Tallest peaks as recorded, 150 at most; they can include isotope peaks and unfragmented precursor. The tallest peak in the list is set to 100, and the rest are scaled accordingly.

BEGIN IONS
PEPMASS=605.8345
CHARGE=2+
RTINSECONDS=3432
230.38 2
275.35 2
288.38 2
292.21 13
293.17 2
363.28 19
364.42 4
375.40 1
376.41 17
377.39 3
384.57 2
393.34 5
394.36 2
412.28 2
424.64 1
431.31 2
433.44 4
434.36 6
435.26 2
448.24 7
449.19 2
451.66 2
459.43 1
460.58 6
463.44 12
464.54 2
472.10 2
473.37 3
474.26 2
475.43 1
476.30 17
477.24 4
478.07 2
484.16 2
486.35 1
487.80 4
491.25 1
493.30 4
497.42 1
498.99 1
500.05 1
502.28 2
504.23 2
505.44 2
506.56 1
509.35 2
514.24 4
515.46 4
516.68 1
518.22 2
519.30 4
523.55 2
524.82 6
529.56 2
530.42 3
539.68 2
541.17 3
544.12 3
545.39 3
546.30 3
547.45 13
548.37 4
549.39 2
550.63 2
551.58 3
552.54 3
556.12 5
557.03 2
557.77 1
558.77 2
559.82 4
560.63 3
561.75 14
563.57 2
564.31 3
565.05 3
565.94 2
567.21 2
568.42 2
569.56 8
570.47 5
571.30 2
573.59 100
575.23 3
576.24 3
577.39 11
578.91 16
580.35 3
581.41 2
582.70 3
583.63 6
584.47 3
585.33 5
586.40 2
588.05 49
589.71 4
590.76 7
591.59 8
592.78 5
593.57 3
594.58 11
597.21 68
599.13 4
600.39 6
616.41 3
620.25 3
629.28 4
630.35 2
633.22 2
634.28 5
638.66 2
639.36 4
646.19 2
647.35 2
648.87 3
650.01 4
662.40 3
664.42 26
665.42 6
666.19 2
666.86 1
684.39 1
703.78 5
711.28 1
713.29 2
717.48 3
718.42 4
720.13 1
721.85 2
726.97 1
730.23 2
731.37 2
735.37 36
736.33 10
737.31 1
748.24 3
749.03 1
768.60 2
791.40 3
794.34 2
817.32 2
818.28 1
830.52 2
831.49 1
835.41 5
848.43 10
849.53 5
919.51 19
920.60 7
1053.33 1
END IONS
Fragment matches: b2 at 292.21 | b3 at 363.28 | b3 isotope at 364.42 | y1 at 376.41 | y1 isotope at 377.39 | y2 at 463.44 | y2 isotope at 464.54 | b4 at 476.30 | b4 isotope at 477.24 | b5 at 547.45 | b5 isotope at 548.37 | y3 at 577.39 | parent-H2O 2+ at 597.21 | b6-H2O at 616.41 | b6 at 634.28 | y4 at 664.42 | y4 isotope at 665.42 | y5-H2O at 717.48 | b7-NH3 at 731.37 | y5 at 735.37 | y5 isotope at 736.33 | y6-H2O at 830.52 | y6-H2O isotope at 831.49 | b8 at 835.41 | y6 at 848.43 | y6 isotope at 849.53 | y7 at 919.51 | y7 isotope at 920.60
Putative peptide: YQAIASNSK[+229.1629], near certain, 99%
Modified residues: a TMT 6/10/11-plex tag on K9
Molecular formula: C50[13C]4H88N13[15N]O17
Error: -1.0 ppm
Intensity explained: 39%
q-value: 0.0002
From protein: Erlin-1 (Erlin1, Q91X78)
Taxon: Mus musculus
Observed mass: 1209.654 Da
Residues the ladder does not order: Y1-Q2

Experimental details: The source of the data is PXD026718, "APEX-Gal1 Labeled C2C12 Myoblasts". Source species: Mus musculus. Sample conditions: strain: C2C12; material: myoblast cells; treatment: APEX-galectin-1 proximity labeling; extract: streptavidin enrichment of biotinylated proteins. Proteolysis was carried out with trypsin. Instrument: Orbitrap Fusion, CID. Low-resolution MS/MS; allow 0.5 m/z on fragment masses.